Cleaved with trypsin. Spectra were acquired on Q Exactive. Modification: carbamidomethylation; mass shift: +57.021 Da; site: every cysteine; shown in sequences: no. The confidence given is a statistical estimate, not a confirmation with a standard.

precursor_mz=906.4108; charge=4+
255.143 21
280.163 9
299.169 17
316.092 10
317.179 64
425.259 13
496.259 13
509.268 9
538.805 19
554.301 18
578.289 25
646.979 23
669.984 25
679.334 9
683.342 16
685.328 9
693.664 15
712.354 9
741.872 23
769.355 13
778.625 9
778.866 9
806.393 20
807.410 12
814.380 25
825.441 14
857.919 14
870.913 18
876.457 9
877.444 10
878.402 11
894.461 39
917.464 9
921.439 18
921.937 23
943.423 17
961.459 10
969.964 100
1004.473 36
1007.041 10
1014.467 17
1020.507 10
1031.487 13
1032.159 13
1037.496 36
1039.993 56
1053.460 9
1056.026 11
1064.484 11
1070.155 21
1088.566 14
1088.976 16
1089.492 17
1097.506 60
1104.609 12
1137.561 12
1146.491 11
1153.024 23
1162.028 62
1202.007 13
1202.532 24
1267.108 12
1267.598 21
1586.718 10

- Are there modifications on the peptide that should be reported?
  Yes, the peptide is modified: phosphorylation on S9 and phosphorylation on S15.

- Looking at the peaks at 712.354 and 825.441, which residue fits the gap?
  Gap 113.087: leucine or isoleucine (L/I), residue mass 113.084.

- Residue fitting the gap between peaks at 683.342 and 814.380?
  Gap 131.038: methionine (M), residue mass 131.040.

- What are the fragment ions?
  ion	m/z
b3-H2O+	299.169
b3+	317.179
y3+	425.259
b10-H3PO4++	496.259
int(PPSNL)	509.268
y4+	554.301
y16+++	646.979
y5+	683.342
y11++	685.328
b7+	712.354
y12++	741.872
y13++	806.393
y6+	814.380
b8+	825.441
y14++	870.913
b9-H3PO4+	894.461
y15++	921.439
y15++ iso1	921.937
y7+	943.423
y16-NH3++	961.459
y16++	969.964
y17-H3PO4++	1004.473
y8+	1014.467
y18-H3PO4++	1039.993
y17++	1053.460
y18++	1088.976
b10+	1089.492
y19-H3PO4++	1097.506
y19++	1146.491
y20-H3PO4++	1162.028
y20-H2O++	1202.007

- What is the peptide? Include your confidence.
  SKTPPSNLS[+79.9663]PIEDAS[+79.9663]PTEELRQAAEMEELHR (0.99)

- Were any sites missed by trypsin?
  missed=2; after K2 and R21.

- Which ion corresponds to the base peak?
  The m/z 969.964 peak is y16++, meaning the last 16 residues (PTEELRQAAEMEELHR), charge 2+.